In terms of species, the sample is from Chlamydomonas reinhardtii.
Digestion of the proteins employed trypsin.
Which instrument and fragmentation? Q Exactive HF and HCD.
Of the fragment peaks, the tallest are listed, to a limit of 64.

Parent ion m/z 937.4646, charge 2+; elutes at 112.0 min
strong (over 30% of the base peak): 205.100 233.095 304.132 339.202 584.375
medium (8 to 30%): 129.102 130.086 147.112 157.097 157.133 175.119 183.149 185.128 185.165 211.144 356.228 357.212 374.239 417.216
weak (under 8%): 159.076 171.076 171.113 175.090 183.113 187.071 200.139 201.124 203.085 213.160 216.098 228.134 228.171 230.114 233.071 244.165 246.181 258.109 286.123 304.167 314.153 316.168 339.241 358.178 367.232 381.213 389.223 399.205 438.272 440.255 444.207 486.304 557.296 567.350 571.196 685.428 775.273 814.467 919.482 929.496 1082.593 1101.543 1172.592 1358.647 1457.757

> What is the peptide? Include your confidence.
TMALVGEAGDDETPLQVK
Match probability: 0.99
Other candidates: -

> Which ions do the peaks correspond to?
m/z 304.132: b3
m/z 233.095: b2
m/z 205.100: a2
m/z 339.202: int PLQ
m/z 584.375: y5
m/z 157.097: int VG
m/z 357.212: y3-17
m/z 185.128: int AL
m/z 417.216: b4
m/z 129.102: y1-18
m/z 157.133: int AL-28
m/z 211.144: int PL
m/z 183.149: int PL-28
m/z 147.112: y1
m/z 185.165: int LV-28
m/z 130.086: y1-17
m/z 374.239: y3
m/z 356.228: y3-18
m/z 1358.647: y13
m/z 438.272: int PLQV
m/z 1101.543: y10
m/z 246.181: y2
m/z 685.428: y6
m/z 203.085: int MA
m/z 389.223: a4
m/z 228.171: y2-18
m/z 286.123: b3-18
m/z 159.076: int GE-28
m/z 200.139: int QV-28
m/z 929.496: y8
m/z 316.168: int MAL
m/z 228.134: int QV
m/z 567.350: y5-17
m/z 187.071: int GE
m/z 258.109: int GEA
m/z 213.160: int LV
m/z 814.467: y7
m/z 399.205: b4-18
m/z 175.090: int MA-28

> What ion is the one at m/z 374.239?
m/z 374.239 is y3: the last 3 residues (QVK), charge 1+.